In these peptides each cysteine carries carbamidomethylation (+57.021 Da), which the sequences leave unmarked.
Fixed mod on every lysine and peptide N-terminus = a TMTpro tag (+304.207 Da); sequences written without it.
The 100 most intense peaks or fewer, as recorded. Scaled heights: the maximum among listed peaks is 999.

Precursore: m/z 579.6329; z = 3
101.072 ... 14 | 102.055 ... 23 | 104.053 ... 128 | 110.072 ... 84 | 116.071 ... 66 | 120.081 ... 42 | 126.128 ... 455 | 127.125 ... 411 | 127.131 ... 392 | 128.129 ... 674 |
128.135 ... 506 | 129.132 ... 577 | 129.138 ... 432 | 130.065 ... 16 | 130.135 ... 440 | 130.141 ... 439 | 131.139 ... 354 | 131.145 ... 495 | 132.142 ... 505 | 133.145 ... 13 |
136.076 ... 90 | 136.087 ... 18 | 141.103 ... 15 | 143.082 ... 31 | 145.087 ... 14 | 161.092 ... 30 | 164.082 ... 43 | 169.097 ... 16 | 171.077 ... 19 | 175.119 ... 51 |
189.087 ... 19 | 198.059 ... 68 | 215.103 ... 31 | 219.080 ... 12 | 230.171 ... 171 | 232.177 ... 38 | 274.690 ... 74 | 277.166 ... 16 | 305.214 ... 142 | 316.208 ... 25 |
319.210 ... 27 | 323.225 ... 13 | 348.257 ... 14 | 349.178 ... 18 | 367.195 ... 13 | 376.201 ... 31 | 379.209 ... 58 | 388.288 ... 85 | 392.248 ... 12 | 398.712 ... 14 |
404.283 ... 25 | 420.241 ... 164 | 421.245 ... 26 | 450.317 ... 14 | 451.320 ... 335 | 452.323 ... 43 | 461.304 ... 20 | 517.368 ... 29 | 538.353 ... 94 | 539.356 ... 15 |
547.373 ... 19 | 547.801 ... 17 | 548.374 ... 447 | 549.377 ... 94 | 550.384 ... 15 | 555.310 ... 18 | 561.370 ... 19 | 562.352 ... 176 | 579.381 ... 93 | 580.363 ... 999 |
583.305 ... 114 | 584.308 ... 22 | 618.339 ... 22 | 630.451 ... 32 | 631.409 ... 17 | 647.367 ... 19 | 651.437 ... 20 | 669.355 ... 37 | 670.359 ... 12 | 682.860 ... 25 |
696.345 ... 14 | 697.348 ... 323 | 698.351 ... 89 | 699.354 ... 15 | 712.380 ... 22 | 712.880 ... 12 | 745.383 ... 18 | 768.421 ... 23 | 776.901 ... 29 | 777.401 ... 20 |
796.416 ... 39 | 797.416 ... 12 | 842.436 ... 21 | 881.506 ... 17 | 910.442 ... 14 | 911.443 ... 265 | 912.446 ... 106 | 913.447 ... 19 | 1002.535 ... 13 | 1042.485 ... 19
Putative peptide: DYNVDMM[Oxidation]PK
Reliability: fairly confident, 95%
Lower-ranked matches: n/a
Modified residues: oxidation on M7 | Elemental formula: C63[13C]14H123N13[15N]4O23S2 | Calculated monoisotopic mass: 1735.8770 Da | Measured neutral mass: 1735.877 Da
Ions assigned: immonium M at 104.053 | reporter ion at 126.128 | reporter ion at 127.125 | reporter ion at 127.131 | reporter ion at 128.129 | reporter ion at 128.135 | reporter ion at 129.132 | reporter ion at 129.138 | reporter ion at 130.135 | reporter ion at 130.141 | reporter ion at 131.139 | reporter ion at 131.145 | reporter ion at 132.142 | reporter ion at 133.145 | immonium Y at 136.076 | internal VD at 215.103 | y2²⁺ at 274.690 | tag ion at 305.214 | a1 at 392.248 | b1 at 420.241 | b1 M+1 at 421.245 | y1 at 451.320 | y1 M+1 at 452.323 | y2 at 548.374 | y2 M+1 at 549.377 | y2 M+2 at 550.384 | a2 at 555.310 | b2 at 583.305 | b2 M+1 at 584.308 | y3-CH4SO at 631.409 | a3 at 669.355 | a3 M+1 at 670.359 | b3 at 697.348 | b3 M+1 at 698.351 | b3 M+2 at 699.354 | a4 at 768.421 | b4 at 796.416 | b4 M+1 at 797.416 | b5 at 911.443 | b5 M+1 at 912.446 | b5 M+2 at 913.447 | b6 at 1042.485

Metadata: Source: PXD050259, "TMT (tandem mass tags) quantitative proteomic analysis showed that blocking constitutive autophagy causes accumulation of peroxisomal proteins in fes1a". The sample was prepared from Arabidopsis thaliana. Recorded for this sample: material: seedlings; medium: MS solid medium. Protease: trypsin. Instrument: Q Exactive HF (fragmentation by HCD).